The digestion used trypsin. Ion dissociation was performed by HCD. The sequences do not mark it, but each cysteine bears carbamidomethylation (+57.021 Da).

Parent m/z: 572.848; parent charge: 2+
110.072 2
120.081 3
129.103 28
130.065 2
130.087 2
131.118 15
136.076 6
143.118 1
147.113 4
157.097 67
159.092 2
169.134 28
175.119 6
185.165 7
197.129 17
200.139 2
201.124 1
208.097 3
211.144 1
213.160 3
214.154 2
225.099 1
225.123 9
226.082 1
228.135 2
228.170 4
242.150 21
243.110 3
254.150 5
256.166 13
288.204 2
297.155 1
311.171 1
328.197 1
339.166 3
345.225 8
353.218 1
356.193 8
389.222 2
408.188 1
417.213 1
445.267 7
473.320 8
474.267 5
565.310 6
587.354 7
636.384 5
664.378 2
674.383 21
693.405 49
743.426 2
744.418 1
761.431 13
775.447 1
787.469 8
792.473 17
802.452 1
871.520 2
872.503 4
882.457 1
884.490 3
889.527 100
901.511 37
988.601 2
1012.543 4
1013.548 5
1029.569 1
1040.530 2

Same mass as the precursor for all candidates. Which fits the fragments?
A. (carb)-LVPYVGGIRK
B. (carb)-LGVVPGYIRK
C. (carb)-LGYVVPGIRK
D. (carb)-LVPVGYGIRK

D, that is, (carb)-LVPVGYGIRK. Ion matches (b and y): 9 for A, 4 for B, 4 for C and 11 for D.

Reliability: confident, 99%
Ion assignments: a1 129.103, y1-NH3 130.087, imm Y 136.076, y1 147.113, b1 157.097, VP-CO internal 169.134, VP internal 197.129, a2 228.170, PVG internal 254.150, b2 256.166, b3 353.218, PVGY internal 417.213, y8(2+) 445.267, y4 473.320, y5 636.384, y6 693.405, y7-NH3 775.447, y7 792.473, y8-NH3 872.503, y8 889.527, y9 988.601
Likely also present: LQNLSLEGLR/2 at m/z 571.83, with y1 175.119, b2 242.150, y2 288.204, y3 345.225, b3 356.193, y4 474.267, y5 587.354, y6 674.383, y7 787.469, y8 901.511, y9 1029.569